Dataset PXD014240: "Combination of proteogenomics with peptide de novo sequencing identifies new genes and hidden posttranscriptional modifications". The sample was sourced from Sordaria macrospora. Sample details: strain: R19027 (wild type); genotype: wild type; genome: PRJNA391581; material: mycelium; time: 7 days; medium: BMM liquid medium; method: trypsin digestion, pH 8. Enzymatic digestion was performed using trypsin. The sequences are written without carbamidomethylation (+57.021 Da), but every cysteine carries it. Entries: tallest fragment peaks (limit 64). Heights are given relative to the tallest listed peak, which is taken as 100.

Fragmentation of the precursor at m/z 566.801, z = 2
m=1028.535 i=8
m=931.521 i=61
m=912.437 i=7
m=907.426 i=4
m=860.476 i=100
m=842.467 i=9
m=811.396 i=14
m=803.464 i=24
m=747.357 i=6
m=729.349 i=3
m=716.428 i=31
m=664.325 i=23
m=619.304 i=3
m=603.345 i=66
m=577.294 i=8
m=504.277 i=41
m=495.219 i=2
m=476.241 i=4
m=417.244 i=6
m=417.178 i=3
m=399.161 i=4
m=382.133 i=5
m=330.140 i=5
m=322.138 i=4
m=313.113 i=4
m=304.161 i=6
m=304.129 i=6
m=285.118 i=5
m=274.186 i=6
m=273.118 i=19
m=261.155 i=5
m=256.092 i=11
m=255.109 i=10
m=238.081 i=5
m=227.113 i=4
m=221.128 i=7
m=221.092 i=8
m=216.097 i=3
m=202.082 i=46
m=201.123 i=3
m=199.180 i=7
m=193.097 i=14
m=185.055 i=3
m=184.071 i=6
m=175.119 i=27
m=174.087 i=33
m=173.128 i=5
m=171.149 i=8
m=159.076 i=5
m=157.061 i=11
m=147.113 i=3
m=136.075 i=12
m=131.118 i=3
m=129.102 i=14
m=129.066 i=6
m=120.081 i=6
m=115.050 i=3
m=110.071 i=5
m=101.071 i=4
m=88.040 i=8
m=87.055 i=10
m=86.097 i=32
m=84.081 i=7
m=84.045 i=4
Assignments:
y1 175.12
y2 304.16
y3 417.24
y4 504.28
y5 603.35
y6 716.43
y7 803.46
y8 860.48
y9 931.52
b2 202.08
b3 273.12
b4 330.14
y8-H2O 842.47
b2-H2O 184.07
b2-NH3 185.06
b3-H2O 255.11
b3-NH3 256.09
b4-NH3 313.11
b5-H2O 399.16
a1 87.06
a2 174.09
int AG-CO 101.07
int AG 129.07
int SA 159.08
int SI-CO 173.13
int SI 201.12
int SAG 216.10
Imm-E-H2O 84.05
Imm-L/I 86.10
Possible identities: {"NSAGSIVSIER": "99%"}
Elemental formula: C46H81N15O18
Monoisotopic mass: 1131.5884 Da
Matched intensity: 71%
Backbone bonds with an ion: 9 of 10
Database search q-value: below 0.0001
Protein match: Nucleoporin NUP188 (SMACR_02230, A0A8S8ZMT2)
Measured neutral mass: 1131.587 Da